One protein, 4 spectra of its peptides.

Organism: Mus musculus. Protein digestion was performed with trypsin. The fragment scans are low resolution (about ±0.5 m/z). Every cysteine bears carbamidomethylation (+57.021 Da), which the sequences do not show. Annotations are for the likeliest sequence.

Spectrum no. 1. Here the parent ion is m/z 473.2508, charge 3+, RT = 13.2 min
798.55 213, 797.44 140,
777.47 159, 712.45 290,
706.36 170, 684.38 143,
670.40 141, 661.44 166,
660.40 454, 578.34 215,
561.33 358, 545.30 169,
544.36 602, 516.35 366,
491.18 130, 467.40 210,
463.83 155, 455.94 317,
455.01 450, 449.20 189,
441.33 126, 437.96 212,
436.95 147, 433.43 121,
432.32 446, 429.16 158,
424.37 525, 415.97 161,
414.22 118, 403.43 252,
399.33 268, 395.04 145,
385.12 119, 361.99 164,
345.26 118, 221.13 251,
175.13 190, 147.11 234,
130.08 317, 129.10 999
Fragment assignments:
m/z 129.10: y1-H2O
m/z 544.36: b6
m/z 712.45: b8
m/z 147.11: y1
m/z 578.34: y5
m/z 437.96: y8^2+
m/z 467.40: p-H2O^3+
m/z 449.20: y4
m/z 706.36: y6
m/z 545.30: b6 M+1
m/z 361.99: y3
m/z 777.47: y7
Top hit: ARGTSAPAKESSQK
Conf.: 0.99

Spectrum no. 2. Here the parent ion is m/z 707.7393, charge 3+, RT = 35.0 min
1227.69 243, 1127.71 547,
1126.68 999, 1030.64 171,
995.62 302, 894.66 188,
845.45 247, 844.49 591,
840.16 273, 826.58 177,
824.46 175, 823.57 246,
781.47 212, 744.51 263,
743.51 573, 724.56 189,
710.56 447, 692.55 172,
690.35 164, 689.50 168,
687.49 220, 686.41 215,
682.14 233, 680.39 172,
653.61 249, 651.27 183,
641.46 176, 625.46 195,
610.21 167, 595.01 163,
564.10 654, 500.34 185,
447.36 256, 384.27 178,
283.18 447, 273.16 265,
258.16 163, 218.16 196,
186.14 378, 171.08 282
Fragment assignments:
m/z 1126.68: y12
m/z 564.10: y12^2+
m/z 844.49: y9
m/z 743.51: y8
m/z 1127.71: y12 M+1
m/z 710.56: b8
m/z 995.62: b11
m/z 171.08: b2
m/z 840.16: y18^2+
m/z 744.51: y8 M+1
m/z 447.36: y4
m/z 845.45: y9 M+1
m/z 823.57: b9
m/z 1227.69: y13
m/z 686.41: y7
m/z 218.16: y2
m/z 894.66: b10
m/z 500.34: b6
m/z 651.27: y21^3+
m/z 258.16: b3
Top hit: GISGKGPILATPGKTGPAATQAK
Conf.: 0.99

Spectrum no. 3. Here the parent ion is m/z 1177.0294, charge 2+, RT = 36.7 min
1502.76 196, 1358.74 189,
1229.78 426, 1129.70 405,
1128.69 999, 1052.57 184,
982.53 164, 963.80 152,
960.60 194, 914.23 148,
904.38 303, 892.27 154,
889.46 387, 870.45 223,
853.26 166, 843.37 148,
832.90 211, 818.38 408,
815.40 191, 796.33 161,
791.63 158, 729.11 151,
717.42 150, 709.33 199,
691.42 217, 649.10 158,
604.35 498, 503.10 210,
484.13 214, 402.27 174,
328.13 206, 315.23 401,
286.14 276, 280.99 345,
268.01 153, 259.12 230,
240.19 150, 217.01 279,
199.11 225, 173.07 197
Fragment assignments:
m/z 1128.69: y12
m/z 604.35: y6
m/z 1229.78: y13
m/z 818.38: y8
m/z 1129.70: y12 M+1
m/z 315.23: y3
m/z 889.46: y9
m/z 286.14: b3-H2O
m/z 1502.76: y16
m/z 960.60: y10
m/z 1358.74: y14
m/z 402.27: y4
m/z 853.26: y18^2+
m/z 649.10: b6
m/z 717.42: y7
Top hit: SSEESESDSGETPAAATLTTSPAK
Conf.: 0.99

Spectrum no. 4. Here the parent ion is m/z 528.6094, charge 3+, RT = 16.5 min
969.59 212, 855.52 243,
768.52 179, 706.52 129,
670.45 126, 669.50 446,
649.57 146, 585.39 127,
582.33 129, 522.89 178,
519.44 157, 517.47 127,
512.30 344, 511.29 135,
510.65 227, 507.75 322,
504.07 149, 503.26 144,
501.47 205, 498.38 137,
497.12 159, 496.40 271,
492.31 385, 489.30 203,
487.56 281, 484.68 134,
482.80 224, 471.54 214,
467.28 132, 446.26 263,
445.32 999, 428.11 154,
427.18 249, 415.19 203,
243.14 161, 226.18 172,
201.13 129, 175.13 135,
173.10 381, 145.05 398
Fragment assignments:
m/z 445.32: y5
m/z 669.50: y7
m/z 145.05: a2
m/z 173.10: b2
m/z 446.26: y5 M+1
m/z 855.52: y9
m/z 471.54: y14^3+
m/z 969.59: y10
m/z 415.19: b4
m/z 768.52: y8
m/z 522.89: p-H2O^3+
m/z 649.57: y13^2+
m/z 498.38: b5-H2O
m/z 582.33: y6
m/z 706.52: y14^2+
m/z 585.39: y12^2+
m/z 670.45: y7 M+1
Top hit: TANKTVNSVSHPGSGK
Conf.: 0.99

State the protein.
Treacle protein (Tcof1, O08784).

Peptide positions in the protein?
TANKTVNSVSHPGSGK (129-144), GISGKGPILATPGKTGPAATQAK (314-336), ARGTSAPAKESSQK (376-389), SSEESESDSGETPAAATLTTSPAK (413-436).

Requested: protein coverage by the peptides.
The coverage comes to 77 of 1320 residues, or 6%.